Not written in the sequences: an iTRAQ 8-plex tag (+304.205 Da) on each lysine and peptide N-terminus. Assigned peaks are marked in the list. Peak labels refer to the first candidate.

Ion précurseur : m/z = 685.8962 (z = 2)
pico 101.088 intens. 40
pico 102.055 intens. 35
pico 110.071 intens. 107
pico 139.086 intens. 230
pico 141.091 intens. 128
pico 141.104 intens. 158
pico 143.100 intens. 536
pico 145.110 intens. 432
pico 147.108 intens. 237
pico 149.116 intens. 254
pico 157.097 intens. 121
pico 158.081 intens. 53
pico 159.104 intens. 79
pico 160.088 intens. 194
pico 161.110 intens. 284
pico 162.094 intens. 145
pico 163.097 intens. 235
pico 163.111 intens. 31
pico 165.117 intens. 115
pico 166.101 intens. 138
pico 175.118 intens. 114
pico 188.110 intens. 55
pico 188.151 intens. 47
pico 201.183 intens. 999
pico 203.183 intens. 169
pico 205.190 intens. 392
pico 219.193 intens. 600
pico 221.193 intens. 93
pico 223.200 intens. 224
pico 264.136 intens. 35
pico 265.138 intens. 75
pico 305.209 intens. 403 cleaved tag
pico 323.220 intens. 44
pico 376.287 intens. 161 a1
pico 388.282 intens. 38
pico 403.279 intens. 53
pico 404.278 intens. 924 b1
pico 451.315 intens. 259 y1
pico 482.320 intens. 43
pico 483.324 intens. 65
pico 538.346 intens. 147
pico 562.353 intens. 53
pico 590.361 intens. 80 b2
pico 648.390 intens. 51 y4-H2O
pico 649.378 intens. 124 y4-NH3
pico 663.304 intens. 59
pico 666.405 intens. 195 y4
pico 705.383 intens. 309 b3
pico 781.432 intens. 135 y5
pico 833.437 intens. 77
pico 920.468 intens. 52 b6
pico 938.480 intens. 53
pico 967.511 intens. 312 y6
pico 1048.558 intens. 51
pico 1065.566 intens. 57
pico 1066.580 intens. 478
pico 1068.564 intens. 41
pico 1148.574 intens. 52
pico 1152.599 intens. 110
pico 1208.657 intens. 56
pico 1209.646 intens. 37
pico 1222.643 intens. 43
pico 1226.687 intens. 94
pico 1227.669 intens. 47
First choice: VWDGSAK
How sure: likely, 75%
Also possible: VWDGASK (long shot, 5%)
The peaks leave doubt about the order of one residue pair.

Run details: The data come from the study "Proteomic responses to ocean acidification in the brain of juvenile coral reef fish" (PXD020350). The sample was prepared from Acanthochromis polyacanthus. Sample conditions: material: whole brain; time: juvenile, 5 weeks old; extract: protein, tryptic peptides, SCX fractionated; mixed channels: control and elevated CO2 (short-term, long-term, inter-generational) for sensitive and tolerant parental phenotypes. The digest was prepared with trypsin. Source instrument: Q Exactive HF.